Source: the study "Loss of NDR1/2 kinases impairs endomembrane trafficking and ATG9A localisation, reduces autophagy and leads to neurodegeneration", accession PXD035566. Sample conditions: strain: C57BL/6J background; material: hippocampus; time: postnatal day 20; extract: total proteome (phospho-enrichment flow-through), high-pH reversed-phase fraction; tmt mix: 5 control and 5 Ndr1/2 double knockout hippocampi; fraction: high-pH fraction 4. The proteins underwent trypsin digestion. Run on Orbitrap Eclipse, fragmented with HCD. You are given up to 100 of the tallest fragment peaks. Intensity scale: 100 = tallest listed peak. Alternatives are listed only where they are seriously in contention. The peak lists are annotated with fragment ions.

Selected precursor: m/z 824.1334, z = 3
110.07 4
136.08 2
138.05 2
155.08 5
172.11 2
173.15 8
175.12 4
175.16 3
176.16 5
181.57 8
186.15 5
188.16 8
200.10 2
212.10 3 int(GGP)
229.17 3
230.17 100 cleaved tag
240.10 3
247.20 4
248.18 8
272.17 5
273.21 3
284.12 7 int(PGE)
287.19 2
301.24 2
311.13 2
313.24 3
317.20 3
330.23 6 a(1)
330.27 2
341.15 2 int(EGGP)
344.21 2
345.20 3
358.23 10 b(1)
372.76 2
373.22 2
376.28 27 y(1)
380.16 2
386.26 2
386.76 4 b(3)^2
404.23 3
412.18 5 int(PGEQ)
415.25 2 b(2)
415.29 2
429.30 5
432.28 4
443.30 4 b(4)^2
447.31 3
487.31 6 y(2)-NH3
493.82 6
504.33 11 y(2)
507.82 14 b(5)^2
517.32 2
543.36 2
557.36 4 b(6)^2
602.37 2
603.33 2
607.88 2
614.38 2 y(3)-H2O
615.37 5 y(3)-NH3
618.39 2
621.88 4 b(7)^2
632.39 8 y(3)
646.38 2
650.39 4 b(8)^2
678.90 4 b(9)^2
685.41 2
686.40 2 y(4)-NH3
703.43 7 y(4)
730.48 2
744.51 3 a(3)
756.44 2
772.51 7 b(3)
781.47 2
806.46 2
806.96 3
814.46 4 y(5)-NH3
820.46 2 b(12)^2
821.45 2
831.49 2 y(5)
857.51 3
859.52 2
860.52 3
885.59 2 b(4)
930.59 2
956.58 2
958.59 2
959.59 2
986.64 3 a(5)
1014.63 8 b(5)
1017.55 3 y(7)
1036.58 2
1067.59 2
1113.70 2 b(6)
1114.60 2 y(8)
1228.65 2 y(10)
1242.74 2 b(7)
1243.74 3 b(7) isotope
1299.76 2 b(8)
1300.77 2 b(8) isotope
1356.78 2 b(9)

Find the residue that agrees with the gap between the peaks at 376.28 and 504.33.
The match is glutamine (Q): gap 128.05, residue mass 128.06.

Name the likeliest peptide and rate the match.
[+229.1629]-QGK[+229.1629]LEVEGGPGEQAQQK[+229.1629]
Estimated confidence: near certain